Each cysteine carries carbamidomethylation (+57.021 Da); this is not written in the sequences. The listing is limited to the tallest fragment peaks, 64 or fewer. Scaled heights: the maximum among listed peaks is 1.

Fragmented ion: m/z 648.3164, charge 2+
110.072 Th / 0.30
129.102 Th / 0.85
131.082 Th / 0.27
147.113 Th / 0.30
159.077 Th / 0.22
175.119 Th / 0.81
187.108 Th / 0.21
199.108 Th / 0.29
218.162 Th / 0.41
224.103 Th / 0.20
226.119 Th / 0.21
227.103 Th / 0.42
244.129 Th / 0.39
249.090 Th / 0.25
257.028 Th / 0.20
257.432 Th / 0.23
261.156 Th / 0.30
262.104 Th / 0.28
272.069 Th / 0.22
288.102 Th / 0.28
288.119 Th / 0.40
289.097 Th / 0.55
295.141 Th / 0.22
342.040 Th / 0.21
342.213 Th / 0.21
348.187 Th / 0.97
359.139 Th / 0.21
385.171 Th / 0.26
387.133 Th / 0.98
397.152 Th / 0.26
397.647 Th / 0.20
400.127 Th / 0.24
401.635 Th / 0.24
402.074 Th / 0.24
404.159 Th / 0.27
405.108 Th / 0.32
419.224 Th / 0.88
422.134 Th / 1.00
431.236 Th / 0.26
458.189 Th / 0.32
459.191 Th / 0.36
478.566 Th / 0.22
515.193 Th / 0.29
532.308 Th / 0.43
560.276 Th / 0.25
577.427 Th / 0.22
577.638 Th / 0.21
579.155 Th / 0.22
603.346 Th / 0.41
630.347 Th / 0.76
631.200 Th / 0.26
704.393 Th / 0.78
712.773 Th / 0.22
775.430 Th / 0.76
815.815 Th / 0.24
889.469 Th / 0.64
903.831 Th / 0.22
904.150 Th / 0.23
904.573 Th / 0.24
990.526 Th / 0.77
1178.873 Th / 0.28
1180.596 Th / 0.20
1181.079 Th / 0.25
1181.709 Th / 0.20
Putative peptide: ASM(+15.99)TNATALASNK
Estimated probability: 99%
Close rivals: none in contention
Modifications: oxidation on M3; Molecular formula: C51H90N16O21S; Calculated mass: 1294.6187 Da; Share of listed intensity explained: 36%; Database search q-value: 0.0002; Source protein: Elongation factor 3 (A0A0F7SH72); Residues: 186-198
Fragment matches:
129.102  y1-H2O
131.082  a2
147.113  y1
159.077  b2
244.129  y2-NH3
261.156  y2
288.102  b3-H2O
348.187  y3
419.224  y4
532.308  y5
560.276  y11-H2O 2+
603.346  y6
704.393  y7
775.430  y8
889.469  y9
990.526  y10

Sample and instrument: Material from Phaffia rhodozyma was analysed. Experimental condition: strain: CBS 6938; genotype: wild type; material: cells; time: 12 h culture; extract: K-ε-GG ubiquitin remnant peptide enrichment. Digestion enzyme: trypsin. Tandem mass spectra were obtained on Q Exactive HF-X by means of HCD fragmentation.